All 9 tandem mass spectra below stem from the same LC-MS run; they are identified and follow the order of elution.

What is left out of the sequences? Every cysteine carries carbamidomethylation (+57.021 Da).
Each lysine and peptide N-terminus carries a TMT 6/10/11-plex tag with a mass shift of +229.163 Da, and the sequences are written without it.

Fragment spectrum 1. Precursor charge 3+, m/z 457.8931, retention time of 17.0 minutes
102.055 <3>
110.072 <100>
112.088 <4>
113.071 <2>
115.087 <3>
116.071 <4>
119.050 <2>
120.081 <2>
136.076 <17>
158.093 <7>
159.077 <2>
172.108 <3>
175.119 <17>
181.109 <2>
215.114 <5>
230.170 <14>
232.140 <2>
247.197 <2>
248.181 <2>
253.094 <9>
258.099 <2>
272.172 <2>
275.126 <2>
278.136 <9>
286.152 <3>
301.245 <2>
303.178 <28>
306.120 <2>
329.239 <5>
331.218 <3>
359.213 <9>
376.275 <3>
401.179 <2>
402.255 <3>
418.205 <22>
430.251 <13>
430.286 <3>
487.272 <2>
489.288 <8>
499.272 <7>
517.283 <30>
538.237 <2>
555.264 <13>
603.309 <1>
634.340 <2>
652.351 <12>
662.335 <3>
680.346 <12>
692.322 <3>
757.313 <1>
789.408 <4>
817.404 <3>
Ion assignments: 102.055: immonium E | 110.072: immonium H | 112.088: immonium R-NH3 | 136.076: immonium Y | 158.093: y1-NH3 | 159.077: AS internal | 175.119: y1 | 215.114: y2-NH3 | 230.170: intact tag | 232.140: y2 | 253.094: HD internal | 275.126: HH internal | 278.136: y5 2+ | 286.152: y3-NH3 | 303.178: y3 | 331.218: a1 | 359.213: b1 | 401.179: y4-NH3 | 402.255: a2 | 418.205: y4 | 430.251: b2 | 489.288: a3 | 499.272: b3-H2O | 517.283: b3 | 538.237: y5-NH3 | 555.264: y5 | 652.351: a4 | 662.335: b4-H2O | 680.346: b4 | 692.322: y6 | 789.408: a5 | 817.404: b5
Leading candidate: EASYHHDAGR [confident, 99%]

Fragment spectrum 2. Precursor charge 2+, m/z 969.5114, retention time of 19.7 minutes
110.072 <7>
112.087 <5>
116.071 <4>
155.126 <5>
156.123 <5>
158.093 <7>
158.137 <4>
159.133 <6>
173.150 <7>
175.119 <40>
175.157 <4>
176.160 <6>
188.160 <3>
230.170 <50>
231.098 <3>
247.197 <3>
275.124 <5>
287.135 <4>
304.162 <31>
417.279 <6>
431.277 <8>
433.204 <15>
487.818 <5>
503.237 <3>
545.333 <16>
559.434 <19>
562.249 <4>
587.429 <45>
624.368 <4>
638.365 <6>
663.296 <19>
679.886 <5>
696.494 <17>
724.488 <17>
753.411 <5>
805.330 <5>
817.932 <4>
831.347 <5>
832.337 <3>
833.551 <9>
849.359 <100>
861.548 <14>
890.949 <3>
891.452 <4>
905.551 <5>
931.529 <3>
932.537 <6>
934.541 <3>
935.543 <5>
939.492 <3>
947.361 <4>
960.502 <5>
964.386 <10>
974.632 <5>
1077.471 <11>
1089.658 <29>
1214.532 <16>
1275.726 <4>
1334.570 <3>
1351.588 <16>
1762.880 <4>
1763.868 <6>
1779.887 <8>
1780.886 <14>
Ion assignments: 110.072: immonium H | 112.087: immonium R-NH3 | 158.093: y1-NH3 | 175.119: y1 | 230.170: intact tag | 231.098: ET internal | 275.124: HH internal | 287.135: y2-NH3 | 304.162: y2 | 433.204: y3 | 503.237: HHLD internal | 559.434: a1 | 562.249: y4 | 587.429: b1 | 638.365: b7 2+ | 663.296: y5 | 679.886: b8-H2O 2+ | 696.494: a2 | 724.488: b2 | 753.411: b9 2+ | 817.932: b10 2+ | 831.347: y7-H2O | 832.337: y7-NH3 | 833.551: a3 | 849.359: y7 | 861.548: b3 | 947.361: y8-NH3 | 960.502: precursor-H2O 2+ | 964.386: y8 | 974.632: b4 | 1077.471: y9 | 1089.658: b5 | 1214.532: y10 | 1275.726: b7 | 1334.570: y11-NH3 | 1351.588: y11
Leading candidate: KHHLDGETEEER [confident, 99%]

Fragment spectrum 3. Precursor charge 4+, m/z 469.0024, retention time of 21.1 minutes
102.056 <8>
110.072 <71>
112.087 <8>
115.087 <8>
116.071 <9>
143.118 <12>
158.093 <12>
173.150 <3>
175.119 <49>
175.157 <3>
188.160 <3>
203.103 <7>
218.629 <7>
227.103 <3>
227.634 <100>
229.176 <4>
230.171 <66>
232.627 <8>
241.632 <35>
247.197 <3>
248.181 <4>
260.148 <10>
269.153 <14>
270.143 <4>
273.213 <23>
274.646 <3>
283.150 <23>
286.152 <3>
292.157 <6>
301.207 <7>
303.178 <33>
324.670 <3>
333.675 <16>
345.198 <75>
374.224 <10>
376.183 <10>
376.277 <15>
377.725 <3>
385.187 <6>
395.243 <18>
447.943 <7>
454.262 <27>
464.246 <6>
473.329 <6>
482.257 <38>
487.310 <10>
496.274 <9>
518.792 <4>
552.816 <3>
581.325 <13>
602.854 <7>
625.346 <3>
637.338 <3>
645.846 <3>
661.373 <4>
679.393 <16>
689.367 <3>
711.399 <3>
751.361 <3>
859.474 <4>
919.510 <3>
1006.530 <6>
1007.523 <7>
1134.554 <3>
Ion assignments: 102.056: immonium E | 110.072: immonium H | 112.087: immonium R-NH3 | 158.093: y1-NH3 | 175.119: y1 | 230.171: intact tag | 232.627: b2-H2O 2+ | 241.632: b2 2+ | 283.150: b3-H2O 2+ | 286.152: y2-NH3 | 292.157: b3 2+ | 303.178: y2 | 345.198: b1 | 376.183: b5-H2O 2+ | 385.187: b5 2+ | 395.243: y4 2+ | 454.262: a2 | 464.246: b2-H2O | 482.257: b2 | 487.310: KE internal | 496.274: y6 2+ | 552.816: y7 2+ | 581.325: y8 2+ | 637.338: y9-NH3 2+ | 645.846: y9 2+ | 689.367: SDKE internal | 751.361: b5-H2O
Leading candidate: DHTEGLSDKEQR [confident, 99%]

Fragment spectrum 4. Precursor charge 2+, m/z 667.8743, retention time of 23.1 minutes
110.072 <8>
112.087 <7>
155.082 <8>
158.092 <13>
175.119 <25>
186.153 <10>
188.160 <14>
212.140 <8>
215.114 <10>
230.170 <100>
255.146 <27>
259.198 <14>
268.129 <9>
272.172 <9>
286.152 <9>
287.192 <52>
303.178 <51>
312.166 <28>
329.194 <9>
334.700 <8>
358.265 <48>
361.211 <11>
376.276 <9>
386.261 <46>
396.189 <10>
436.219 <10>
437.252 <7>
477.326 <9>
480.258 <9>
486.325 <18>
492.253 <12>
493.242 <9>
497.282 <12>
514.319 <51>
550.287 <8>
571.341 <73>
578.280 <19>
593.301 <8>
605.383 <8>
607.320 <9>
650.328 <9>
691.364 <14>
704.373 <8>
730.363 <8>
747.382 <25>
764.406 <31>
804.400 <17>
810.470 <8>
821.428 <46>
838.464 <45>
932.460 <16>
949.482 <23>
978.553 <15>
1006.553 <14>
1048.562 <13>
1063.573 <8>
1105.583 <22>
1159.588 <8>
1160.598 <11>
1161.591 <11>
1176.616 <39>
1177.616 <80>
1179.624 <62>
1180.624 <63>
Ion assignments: 110.072: immonium H | 230.170: intact tag | 358.265: y1-H2O | 361.211: b1 | 376.276: y1 | 477.326: y2 | 492.253: b2 | 593.301: b3 | 605.383: y3 | 730.363: b4
Leading candidate: MMTHQTK [fairly confident, 90%]

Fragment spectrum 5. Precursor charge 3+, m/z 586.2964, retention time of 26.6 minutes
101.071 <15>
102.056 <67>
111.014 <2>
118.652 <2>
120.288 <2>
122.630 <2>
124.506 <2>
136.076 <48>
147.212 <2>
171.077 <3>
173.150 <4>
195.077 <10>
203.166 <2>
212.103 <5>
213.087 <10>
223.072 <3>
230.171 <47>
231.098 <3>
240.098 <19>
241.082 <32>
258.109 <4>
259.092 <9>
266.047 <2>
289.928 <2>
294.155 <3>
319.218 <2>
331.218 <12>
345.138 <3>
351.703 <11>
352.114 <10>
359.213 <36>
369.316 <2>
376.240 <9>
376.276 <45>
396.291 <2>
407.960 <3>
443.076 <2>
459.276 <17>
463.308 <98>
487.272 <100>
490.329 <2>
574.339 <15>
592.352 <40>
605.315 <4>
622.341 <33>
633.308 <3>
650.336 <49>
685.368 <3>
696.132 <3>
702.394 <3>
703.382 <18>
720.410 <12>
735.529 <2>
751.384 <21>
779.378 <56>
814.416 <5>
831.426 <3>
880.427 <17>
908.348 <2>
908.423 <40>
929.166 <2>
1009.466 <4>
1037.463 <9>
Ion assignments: 101.071: immonium Q | 102.056: immonium E | 136.076: immonium Y | 230.171: intact tag | 231.098: EE-CO internal | 240.098: EQ-H2O internal | 241.082: EE-H2O internal | 258.109: EQ internal | 259.092: EE internal | 331.218: a1 | 345.138: QES internal | 351.703: y4-H2O 2+ | 359.213: b1 | 376.276: y1 | 459.276: a2 | 463.308: y2 | 487.272: b2 | 574.339: y3-H2O | 592.352: y3 | 622.341: a3 | 633.308: b3-NH3 | 650.336: b3 | 702.394: y4-H2O | 703.382: y4-NH3 | 720.410: y4 | 751.384: a4 | 779.378: b4 | 880.427: a5 | 908.423: b5 | 1009.466: a6 | 1037.463: b6
Leading candidate: EQYEEEQESK [confident, 99%]

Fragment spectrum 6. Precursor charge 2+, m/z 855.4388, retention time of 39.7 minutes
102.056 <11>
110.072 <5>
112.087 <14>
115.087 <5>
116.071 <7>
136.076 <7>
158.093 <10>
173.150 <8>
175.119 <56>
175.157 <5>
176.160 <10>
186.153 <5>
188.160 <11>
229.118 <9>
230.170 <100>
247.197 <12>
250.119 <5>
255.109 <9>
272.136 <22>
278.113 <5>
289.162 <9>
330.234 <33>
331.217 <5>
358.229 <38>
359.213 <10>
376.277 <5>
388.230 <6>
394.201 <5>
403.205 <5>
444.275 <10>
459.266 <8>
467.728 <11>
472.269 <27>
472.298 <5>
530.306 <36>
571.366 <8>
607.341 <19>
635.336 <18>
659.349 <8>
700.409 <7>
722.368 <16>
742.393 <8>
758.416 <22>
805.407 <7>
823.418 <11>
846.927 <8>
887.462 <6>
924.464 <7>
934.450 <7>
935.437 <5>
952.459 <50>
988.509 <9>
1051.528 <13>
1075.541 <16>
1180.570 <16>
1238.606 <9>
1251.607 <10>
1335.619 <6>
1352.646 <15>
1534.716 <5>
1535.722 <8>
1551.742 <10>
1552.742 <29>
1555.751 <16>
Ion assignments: 102.056: immonium E | 112.087: immonium R-NH3 | 136.076: immonium Y | 158.093: y1-NH3 | 175.119: y1 | 229.118: EV internal | 230.170: intact tag | 250.119: NY-CO internal | 272.136: y2-NH3 | 278.113: NY internal | 289.162: y2 | 330.234: a1 | 358.229: b1 | 388.230: y3 | 444.275: a2 | 459.266: y4 | 472.269: b2 | 530.306: y5 | 607.341: a3 | 635.336: b3 | 659.349: y6 | 722.368: b4 | 758.416: y7 | 805.407: b5-H2O | 823.418: b5 | 846.927: precursor-NH3 2+ | 887.462: y8 | 924.464: a6 | 934.450: b6-H2O | 935.437: b6-NH3 | 952.459: b6 | 988.509: y9 | 1051.528: b7 | 1075.541: y10 | 1180.570: b8 | 1238.606: y11 | 1251.607: b9 | 1335.619: y12-NH3 | 1352.646: y12
Leading candidate: QNYSTEVEAAVNR [confident, 99%]

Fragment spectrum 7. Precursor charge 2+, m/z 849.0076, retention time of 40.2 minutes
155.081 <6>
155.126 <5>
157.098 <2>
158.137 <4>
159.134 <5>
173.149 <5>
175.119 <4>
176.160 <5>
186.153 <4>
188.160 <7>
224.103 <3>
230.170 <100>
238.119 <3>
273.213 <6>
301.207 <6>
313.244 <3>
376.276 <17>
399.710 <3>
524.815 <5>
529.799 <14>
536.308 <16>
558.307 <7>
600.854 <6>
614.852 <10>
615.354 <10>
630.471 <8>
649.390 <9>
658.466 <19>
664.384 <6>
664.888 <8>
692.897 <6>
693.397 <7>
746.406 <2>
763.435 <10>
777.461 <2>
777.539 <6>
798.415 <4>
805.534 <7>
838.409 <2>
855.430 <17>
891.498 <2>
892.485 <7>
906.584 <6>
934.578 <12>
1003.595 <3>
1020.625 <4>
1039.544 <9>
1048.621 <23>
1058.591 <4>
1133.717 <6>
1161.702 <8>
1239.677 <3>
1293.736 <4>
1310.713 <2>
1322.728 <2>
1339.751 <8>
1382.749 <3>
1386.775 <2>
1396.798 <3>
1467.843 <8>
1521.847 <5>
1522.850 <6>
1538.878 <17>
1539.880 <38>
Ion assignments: 230.170: intact tag | 273.213: a1 | 301.207: b1 | 376.276: y1 | 524.815: b5 2+ | 536.308: y2 | 630.471: a2 | 649.390: y3 | 658.466: b2 | 746.406: y4-NH3 | 763.435: y4 | 777.539: a3 | 805.534: b3 | 892.485: y5 | 906.584: a4 | 934.578: b4 | 1020.625: a5 | 1039.544: y6 | 1048.621: b5 | 1133.717: a6 | 1161.702: b6 | 1396.798: y7
Leading candidate: AKFENLCK [confident, 99%]

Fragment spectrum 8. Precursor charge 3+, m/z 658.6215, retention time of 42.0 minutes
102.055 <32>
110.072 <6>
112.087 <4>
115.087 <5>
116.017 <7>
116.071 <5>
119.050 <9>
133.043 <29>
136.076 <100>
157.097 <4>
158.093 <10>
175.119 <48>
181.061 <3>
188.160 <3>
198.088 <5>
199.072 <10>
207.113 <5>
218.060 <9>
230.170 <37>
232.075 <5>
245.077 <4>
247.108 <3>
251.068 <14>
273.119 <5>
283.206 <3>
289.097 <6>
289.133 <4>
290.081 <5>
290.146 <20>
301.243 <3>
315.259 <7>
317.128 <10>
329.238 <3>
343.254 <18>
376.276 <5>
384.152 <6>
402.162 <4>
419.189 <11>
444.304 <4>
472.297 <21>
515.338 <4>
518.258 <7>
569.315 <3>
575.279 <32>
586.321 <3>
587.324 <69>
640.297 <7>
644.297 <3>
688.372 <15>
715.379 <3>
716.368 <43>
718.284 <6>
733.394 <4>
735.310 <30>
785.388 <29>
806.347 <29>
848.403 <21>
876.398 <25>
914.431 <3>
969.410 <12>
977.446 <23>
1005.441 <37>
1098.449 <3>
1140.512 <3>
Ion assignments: 102.055: immonium E | 112.087: immonium R-NH3 | 133.043: immonium C(cam) | 136.076: immonium Y | 157.097: GV internal | 158.093: y1-NH3 | 175.119: y1 | 218.060: CG internal | 230.170: intact tag | 232.075: AC internal | 245.077: ED internal | 273.119: y2-NH3 | 289.097: ACG internal | 290.081: EC internal | 290.146: y2 | 315.259: a1 | 317.128: CGV internal | 343.254: b1 | 402.162: y3-NH3 | 419.189: y3 | 444.304: a2 | 472.297: b2 | 518.258: y4 | 569.315: b3-H2O | 575.279: y5 | 587.324: b3 | 688.372: a4 | 716.368: b4 | 718.284: y6-NH3 | 735.310: y6 | 806.347: y7 | 848.403: a5 | 876.398: b5 | 969.410: y8 | 977.446: a6 | 1005.441: b6 | 1098.449: y9
Leading candidate: LEDECEYACGVEDR [confident, 99%]

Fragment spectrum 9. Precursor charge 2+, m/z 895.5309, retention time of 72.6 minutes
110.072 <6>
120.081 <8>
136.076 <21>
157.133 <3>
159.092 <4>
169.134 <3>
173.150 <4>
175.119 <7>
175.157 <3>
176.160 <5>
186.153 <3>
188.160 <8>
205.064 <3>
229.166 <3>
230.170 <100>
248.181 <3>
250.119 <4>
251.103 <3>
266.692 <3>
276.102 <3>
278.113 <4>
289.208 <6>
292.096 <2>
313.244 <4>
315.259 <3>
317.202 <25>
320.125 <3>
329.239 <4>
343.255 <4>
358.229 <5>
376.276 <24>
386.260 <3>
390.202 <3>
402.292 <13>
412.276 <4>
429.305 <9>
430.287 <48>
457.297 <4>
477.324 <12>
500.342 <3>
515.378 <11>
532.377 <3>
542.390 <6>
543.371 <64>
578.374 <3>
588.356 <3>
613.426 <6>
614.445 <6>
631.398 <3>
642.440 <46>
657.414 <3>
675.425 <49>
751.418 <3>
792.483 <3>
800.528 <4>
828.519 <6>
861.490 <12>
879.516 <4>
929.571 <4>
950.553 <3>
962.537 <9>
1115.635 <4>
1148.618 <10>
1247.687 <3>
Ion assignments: 159.092: immonium W | 230.170: intact tag | 289.208: a1 | 317.202: b1 | 376.276: y1 | 402.292: a2 | 412.276: b2-H2O | 430.287: b2 | 477.324: y2 | 515.378: a3 | 543.371: b3 | 578.374: y3 | 614.445: a4 | 642.440: b4 | 657.414: y4-H2O | 675.425: y4 | 800.528: a5 | 828.519: b5 | 861.490: y6 | 929.571: b6 | 962.537: y7 | 1115.635: b8 | 1148.618: y8 | 1247.687: y9
Leading candidate: SLLVWTGEPTTK [confident, 99%]

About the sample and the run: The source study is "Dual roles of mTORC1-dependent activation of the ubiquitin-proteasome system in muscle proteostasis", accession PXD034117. Species sampled: Mus musculus. Cleavage enzyme: trypsin. Which instrument? Q Exactive HF.